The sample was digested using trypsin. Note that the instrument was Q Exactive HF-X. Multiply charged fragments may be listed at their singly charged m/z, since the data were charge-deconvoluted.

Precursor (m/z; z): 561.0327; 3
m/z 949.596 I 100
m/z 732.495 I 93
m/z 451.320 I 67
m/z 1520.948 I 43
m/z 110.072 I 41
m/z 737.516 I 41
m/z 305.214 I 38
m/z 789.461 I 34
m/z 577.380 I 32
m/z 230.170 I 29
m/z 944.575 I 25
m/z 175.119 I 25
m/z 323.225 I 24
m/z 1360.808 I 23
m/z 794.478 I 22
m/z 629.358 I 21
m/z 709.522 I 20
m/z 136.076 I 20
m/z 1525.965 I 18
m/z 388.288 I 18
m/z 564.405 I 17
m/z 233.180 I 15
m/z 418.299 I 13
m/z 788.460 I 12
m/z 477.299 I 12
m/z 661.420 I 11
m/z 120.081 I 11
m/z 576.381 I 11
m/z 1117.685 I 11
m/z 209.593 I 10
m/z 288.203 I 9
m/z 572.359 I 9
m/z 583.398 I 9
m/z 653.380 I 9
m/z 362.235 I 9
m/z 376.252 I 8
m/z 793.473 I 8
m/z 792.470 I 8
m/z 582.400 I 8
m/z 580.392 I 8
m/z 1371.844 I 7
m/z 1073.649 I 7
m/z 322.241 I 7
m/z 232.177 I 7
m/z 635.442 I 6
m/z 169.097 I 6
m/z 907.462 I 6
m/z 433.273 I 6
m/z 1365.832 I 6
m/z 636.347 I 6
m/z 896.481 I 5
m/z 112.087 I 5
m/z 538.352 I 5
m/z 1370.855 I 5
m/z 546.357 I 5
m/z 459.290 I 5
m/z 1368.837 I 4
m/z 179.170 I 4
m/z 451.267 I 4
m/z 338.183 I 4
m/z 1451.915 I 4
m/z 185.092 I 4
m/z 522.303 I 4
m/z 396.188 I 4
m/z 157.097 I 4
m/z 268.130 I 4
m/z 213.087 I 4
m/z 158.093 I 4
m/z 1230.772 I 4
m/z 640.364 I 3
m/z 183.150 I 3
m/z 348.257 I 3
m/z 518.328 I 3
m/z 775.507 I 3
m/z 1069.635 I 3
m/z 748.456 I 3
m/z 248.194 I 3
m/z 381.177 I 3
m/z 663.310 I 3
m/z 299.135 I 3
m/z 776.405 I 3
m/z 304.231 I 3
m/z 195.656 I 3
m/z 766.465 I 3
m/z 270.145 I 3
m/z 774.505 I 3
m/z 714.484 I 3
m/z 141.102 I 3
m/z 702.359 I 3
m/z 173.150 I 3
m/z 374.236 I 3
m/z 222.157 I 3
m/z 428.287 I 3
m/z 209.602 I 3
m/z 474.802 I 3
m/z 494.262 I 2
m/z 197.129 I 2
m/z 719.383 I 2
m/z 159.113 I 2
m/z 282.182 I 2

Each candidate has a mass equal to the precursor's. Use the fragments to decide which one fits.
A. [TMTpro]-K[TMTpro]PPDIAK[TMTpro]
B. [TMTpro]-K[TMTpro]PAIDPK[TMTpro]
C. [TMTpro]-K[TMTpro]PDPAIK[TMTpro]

Best fit: C
Looking at matched b and y ions, we get 5 for A, 4 for B and 9 for C.

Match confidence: confident
Fragment annotation: internal-PAI 282.182, whole tag 305.214, internal-PDPA 381.177, y_1 451.320, internal-PDPAI 494.262, y_2 564.405, y_3 635.442, a_1 709.522, y_4-H2O 714.484, y_4 732.495, b_1 737.516, y_6 944.575, b_3 949.596, b_5 1117.685, b_6 1230.772